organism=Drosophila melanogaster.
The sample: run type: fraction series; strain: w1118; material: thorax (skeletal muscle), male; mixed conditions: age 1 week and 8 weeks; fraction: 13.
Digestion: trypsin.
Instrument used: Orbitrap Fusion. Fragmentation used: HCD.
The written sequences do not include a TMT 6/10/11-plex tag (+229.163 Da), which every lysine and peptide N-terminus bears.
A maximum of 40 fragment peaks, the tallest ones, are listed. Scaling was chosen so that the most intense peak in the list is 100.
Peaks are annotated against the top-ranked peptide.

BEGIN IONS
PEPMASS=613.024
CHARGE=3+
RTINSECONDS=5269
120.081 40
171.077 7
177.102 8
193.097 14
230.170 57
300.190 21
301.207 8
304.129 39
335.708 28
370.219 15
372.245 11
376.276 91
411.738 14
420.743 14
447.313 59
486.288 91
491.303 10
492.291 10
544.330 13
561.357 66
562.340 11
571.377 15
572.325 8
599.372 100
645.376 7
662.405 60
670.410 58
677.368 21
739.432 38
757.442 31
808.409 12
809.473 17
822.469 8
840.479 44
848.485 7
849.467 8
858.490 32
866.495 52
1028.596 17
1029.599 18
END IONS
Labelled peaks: 120.081 Imm-F; 230.170 whole tag; 301.207 b1; 372.245 b2; 376.276 y1; 447.313 y2; 486.288 b3; 544.330 y3-17; 561.357 y3; 571.377 a4; 599.372 b4; 645.376 y4-17; 662.405 y4; 670.410 b5; 739.432 b6-18; 757.442 b6; 809.473 y5; 840.479 b7-18; 848.485 y6-18; 849.467 y6-17; 858.490 b7; 866.495 y6; 1028.596 b9; 1029.599 b9+i
Match: AANLASTLGFTNAK
Reliability: firm, 99%
Modified residues: only the fixed ones
Formula: C76[13C]8H139N19[15N]2O24
Calculated mass: 1836.0511 Da
Protein's organism: Drosophila melanogaster
Measured neutral mass: 1836.050 Da
Order not fixed by the main ion series: none